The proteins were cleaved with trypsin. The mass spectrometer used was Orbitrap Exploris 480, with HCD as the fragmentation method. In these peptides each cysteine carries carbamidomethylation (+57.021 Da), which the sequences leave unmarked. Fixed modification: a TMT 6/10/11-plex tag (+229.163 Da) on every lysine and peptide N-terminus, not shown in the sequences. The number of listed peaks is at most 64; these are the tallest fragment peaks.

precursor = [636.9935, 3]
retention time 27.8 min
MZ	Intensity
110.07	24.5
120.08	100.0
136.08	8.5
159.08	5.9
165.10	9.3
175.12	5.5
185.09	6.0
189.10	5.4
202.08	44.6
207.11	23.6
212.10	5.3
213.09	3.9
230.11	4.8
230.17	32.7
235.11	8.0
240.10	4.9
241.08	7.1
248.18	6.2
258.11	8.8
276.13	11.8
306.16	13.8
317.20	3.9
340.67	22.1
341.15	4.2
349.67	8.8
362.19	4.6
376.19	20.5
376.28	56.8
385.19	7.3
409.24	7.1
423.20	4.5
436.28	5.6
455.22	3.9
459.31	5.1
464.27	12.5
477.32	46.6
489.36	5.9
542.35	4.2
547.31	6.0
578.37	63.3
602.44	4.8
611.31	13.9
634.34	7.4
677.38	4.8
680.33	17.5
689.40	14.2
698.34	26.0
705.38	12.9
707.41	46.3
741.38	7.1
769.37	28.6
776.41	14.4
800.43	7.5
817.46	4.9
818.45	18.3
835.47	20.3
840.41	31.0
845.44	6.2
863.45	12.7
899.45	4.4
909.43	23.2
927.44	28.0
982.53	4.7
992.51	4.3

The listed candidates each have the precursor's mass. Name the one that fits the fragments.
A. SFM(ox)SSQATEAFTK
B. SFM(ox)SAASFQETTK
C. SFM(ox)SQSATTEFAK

SFM(ox)SAASFQETTK (B).

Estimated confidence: fairly confident, 90%
Fragment assignments:
120.08 → imm. F
159.08 → internal-SA
207.11 → internal-SF-CO
212.10 → internal-SAA-H2O
230.11 → internal-SAA
230.17 → tag ion
235.11 → internal-SF
240.10 → internal-QE-H2O
258.11 → internal-QE
276.13 → internal-FQ
317.20 → b(1)
376.28 → y(1)
409.24 → y(5)-H2O^2
436.28 → a(2)
459.31 → y(2)-H2O
464.27 → b(2)
477.32 → y(2)
547.31 → b(3)-CH4SO
578.37 → y(3)
611.31 → b(3)
634.34 → b(4)-CH4SO
680.33 → b(4)-H2O
689.40 → y(4)-H2O
698.34 → b(4)
705.38 → b(5)-CH4SO
707.41 → y(4)
741.38 → a(5)
769.37 → b(5)
776.41 → b(6)-CH4SO
817.46 → y(5)-H2O
818.45 → y(5)-NH3
835.47 → y(5)
840.41 → b(6)
863.45 → b(7)-CH4SO
899.45 → a(7)
909.43 → b(7)-H2O
927.44 → b(7)
982.53 → y(6)